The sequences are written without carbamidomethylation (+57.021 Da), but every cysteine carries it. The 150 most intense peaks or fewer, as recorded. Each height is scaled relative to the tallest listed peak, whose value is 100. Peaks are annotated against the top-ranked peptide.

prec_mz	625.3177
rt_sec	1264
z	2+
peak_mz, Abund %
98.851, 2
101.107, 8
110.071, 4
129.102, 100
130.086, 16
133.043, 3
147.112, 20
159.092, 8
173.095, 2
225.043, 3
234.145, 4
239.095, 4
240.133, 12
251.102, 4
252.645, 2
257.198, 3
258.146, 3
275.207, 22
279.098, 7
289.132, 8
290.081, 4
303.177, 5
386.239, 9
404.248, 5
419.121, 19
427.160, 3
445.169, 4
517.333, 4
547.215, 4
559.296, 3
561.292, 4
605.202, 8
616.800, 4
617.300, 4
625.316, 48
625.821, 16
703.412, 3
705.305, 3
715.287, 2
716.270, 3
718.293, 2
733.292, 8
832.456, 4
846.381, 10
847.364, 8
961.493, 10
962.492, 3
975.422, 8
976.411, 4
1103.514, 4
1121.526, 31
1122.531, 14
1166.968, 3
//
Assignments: 101.107 (a1), 129.102 (y1-18), 130.086 (y1-17), 133.043 (immonium C(cam)), 147.112 (y1), 159.092 (immonium W), 240.133 (int(EK-18)), 257.198 (y2-18), 258.146 (int(EK)), 275.207 (y2), 289.132 (b2), 290.081 (int(CE)), 386.239 (y3-18), 404.248 (y3), 419.121 (int(CEE)), 427.160 (int(EEW-18)), 445.169 (int(EEW)), 517.333 (y4), 547.215 (b4), 605.202 (int(CEEW)), 616.800 (parent-17^2), 617.300 (parent-17^2 13C), 625.316 (parent^2), 625.821 (parent^2 13C), 703.412 (y5), 705.305 (a5), 715.287 (b5-18), 716.270 (b5-17), 733.292 (b5), 832.456 (y6), 846.381 (b6), 961.493 (y7), 962.492 (y7 13C), 975.422 (b7), 1103.514 (b8), 1121.526 (y8), 1122.531 (y8 13C)
Peptide: KCEEWIEKK
Confidence: very high
Mods: only the fixed ones
Elemental formula: C55H88N14O17S
Theoretical neutral mass: 1248.6173 Da
Bonds covered: 8 of 8
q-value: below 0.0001
From protein: Transmembrane protein 143 (MEDL_32206, A0A8S3SL11)
Organism: Mytilus edulis
Order not fixed by the main ion series: none

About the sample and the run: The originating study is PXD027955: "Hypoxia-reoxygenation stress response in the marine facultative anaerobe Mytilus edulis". Organism of origin: Mytilus edulis. Protease: trypsin. Spectra were acquired on Q Exactive.